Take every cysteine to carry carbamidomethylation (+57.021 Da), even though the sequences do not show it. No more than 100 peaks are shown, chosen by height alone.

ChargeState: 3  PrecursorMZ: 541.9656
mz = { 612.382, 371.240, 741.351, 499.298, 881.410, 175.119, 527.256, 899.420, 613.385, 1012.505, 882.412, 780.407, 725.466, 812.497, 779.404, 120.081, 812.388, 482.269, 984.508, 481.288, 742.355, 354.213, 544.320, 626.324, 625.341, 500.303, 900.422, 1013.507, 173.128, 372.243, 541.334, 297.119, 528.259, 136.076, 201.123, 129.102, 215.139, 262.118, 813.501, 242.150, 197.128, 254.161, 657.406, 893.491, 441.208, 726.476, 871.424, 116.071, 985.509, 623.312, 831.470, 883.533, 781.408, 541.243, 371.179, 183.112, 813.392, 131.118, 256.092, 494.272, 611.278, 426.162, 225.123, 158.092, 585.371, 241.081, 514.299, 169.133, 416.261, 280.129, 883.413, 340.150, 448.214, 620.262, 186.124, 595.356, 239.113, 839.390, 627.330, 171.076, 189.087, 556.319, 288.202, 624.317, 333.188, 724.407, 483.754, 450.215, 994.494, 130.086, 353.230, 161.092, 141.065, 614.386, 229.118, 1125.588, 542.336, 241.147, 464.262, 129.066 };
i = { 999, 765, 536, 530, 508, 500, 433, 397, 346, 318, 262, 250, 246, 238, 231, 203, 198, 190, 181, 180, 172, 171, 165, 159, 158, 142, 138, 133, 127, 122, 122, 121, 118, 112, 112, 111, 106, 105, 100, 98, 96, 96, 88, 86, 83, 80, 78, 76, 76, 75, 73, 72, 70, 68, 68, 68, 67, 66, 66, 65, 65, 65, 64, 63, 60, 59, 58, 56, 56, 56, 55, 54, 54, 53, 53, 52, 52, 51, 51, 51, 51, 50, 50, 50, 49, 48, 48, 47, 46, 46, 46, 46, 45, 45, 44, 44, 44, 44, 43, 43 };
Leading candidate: RPGTDVDASLLQPVR
Probability: 0.99
Chemical formula: C69H118N22O23; Calculated monoisotopic mass: 1622.8740 Da; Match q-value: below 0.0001; Organism: Dicentrarchus labrax; Order not shown by the fragments: R1-P2, G3-D5, P13-V14
Peaks accounted for: y1 = 175.119, y3 = 371.240, y3(2+) = 186.124, y4 = 499.298, y5 = 612.382, y6 = 725.466, y7 = 812.497, y8 = 883.533, b2 = 254.161, b5 = 527.256, b6 = 626.324, b7 = 741.351, b7(2+) = 371.179, b8 = 812.388, b9 = 899.420, b9(2+) = 450.215, b10 = 1012.505, b11 = 1125.588, y1-NH3 = 158.092, y3-H2O = 353.230, y3-NH3 = 354.213, y4-H2O = 481.288, y4-NH3 = 482.269, y5-NH3 = 595.356, b9-H2O = 881.410, b9-H2O(2+) = 441.208, b10-H2O = 994.494, a9 = 871.424, a10 = 984.508, int. PV-CO = 169.133, int. SL-CO = 173.128, int. SL-H2O = 183.112, int. PV = 197.128, int. SL = 201.123, int. LQ = 242.150, y3 iso1 = 372.243, y4 iso1 = 500.303, b5 iso1 = 528.259, y5 iso1 = 613.385, y5 iso2 = 614.386, b6 iso1 = 627.330, y6 iso1 = 726.476, b7 iso1 = 742.355, b8 iso1 = 813.392, y7 iso1 = 813.501, b9-H2O iso1 = 882.412, b9-H2O iso2 = 883.413, b9 iso1 = 900.422, a10 iso1 = 985.509, b10 iso1 = 1013.507

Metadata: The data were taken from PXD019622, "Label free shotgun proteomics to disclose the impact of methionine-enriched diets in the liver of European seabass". The origin of the sample is Dicentrarchus labrax. The sample: material: liver; time: 85 days of feeding. Proteolysis was carried out with trypsin. The instrument used was Q Exactive.